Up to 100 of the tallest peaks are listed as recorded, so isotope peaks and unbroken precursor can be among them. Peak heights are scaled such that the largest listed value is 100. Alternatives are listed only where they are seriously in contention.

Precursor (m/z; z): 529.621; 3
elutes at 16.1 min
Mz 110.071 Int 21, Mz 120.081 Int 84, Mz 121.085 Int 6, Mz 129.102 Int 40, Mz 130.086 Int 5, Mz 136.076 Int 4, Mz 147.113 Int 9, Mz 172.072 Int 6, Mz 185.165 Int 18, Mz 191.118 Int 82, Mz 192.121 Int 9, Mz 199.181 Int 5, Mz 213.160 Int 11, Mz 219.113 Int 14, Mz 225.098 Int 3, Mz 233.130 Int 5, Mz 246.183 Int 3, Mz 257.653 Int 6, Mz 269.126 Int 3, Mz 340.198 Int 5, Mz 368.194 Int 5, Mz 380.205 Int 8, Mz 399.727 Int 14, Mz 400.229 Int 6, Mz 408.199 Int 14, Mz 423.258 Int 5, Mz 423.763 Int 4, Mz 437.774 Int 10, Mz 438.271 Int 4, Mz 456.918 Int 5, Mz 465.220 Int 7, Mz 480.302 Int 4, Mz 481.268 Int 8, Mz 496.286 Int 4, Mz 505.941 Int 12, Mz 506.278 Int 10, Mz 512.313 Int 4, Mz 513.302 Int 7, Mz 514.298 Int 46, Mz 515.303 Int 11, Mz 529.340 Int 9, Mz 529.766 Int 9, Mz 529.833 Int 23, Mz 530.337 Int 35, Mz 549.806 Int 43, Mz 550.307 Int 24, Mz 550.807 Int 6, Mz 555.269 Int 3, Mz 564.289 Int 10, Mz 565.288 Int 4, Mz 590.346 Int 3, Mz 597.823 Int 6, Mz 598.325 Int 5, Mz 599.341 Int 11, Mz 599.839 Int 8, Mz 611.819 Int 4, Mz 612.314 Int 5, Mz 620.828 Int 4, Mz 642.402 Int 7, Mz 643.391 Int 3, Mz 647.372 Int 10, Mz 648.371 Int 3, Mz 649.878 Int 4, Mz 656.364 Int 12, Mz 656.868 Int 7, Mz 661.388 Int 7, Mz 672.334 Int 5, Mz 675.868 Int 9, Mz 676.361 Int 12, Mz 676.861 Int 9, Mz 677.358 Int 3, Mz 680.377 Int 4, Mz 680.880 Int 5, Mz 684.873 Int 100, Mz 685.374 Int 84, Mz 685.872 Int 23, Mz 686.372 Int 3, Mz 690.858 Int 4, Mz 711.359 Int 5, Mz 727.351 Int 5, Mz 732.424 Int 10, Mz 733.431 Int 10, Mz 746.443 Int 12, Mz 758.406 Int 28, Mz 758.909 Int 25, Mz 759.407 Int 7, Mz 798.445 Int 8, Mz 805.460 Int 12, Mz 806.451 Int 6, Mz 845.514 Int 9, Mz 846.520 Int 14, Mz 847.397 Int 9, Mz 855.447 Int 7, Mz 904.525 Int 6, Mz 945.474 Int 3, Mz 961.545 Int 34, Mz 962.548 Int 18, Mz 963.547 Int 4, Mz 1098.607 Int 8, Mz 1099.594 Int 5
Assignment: AFGNVHGVYKPGNVK - high, 99%
Calculated monoisotopic mass: 1585.8365 Da | Matched intensity: 68% | Backbone bonds with an ion: 12 of 14 | Source protein: Fructose-bisphosphate aldolase (Celly_0650, F0RB83) | Taxon: Cellulophaga lytica | Observed mass: 1585.841 Da | Termini: one end was not made by the enzyme | Residues whose order the peaks leave open: P11-N13
Labelled peaks: 110.071 is H immonium | 120.081 is F immonium | 121.085 is F immonium M+1 | 129.102 is y1-18 | 130.086 is y1-17 | 136.076 is Y immonium | 147.113 is y1 | 172.072 is int. GN | 191.118 is a2 | 192.121 is a2 M+1 | 219.113 is b2 | 246.183 is y2 | 257.653 is y5^2 | 269.126 is int. PGN | 368.194 is int. PGNV | 408.199 is int. GNVH | 456.918 is y13^3 | 505.941 is y14^3 | 506.278 is y14^3 M+1 | 514.298 is y5 | 515.303 is y5 M+1 | 549.806 is y10^2 | 550.307 is y10^2 M+1 | 550.807 is y10^2 M+2 | 599.341 is y11^2 | 599.839 is y11^2 M+1 | 642.402 is y6 | 656.364 is y12^2 | 656.868 is y12^2 M+1 | 676.361 is y13-17^2 | 676.861 is y13-17^2 M+1 | 677.358 is y13-17^2 M+2 | 684.873 is y13^2 | 685.374 is y13^2 M+1 | 685.872 is y13^2 M+2 | 686.372 is y13^2 M+3 | 758.406 is y14^2 | 758.909 is y14^2 M+1 | 759.407 is y14^2 M+2 | 805.460 is y7 | 904.525 is y8 | 961.545 is y9 | 962.548 is y9 M+1 | 963.547 is y9 M+2 | 1098.607 is y10

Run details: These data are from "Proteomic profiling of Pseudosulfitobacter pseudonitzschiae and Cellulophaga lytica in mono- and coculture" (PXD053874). The study's record names Cellulophaga lytica and Pseudosulfitobacter pseudonitzschiae. The sample: material: cells from agar colonies; medium: RMAR agar (1.2% agar). Digestion of the proteins employed trypsin. Fragmentation was carried out by HCD, with Orbitrap Exploris 480 as the instrument.